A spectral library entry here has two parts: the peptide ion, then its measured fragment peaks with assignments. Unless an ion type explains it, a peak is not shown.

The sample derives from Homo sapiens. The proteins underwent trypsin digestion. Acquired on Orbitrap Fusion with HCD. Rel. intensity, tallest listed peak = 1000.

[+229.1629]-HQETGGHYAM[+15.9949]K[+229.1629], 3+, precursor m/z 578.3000
110.071 | 673 [imm(H)]
136.075 | 89 [imm(Y)]
230.170 | 351 [cleaved tag]
367.228 | 110 [b_1]
376.275 | 309 [y_1]
420.215 | 117 [b_6^2]
459.312 | 342 [y_2-CH4SO]
488.743 | 858 [b_7^2]
495.289 | 113 [b_2]
523.313 | 206 [y_2]
530.350 | 789 [y_3-CH4SO]
556.966 | 963 [p-CH4SO^3]
570.275 | 312 [b_8^2]
594.347 | 512 [y_3]
605.795 | 172 [b_9^2]
624.331 | 111 [b_3]
693.414 | 555 [y_4-CH4SO]
725.374 | 112 [b_4]
757.410 | 342 [y_4]
782.398 | 157 [b_5]
839.421 | 1000 [b_6]
976.481 | 176 [b_7]
Conf.: high, 99%

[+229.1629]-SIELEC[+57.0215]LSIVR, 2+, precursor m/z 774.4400
175.119 | 378 [y_1]
230.170 | 1000 [cleaved tag]
559.329 | 216 [b_3]
672.414 | 159 [b_4]
765.432 | 159 [p-H2O^2]
765.938 | 220 [p-H2O^2 M+1]
801.454 | 240 [b_5]
961.487 | 192 [b_6]
989.550 | 159 [y_8]
1118.587 | 166 [y_9]
Conf.: high, 99%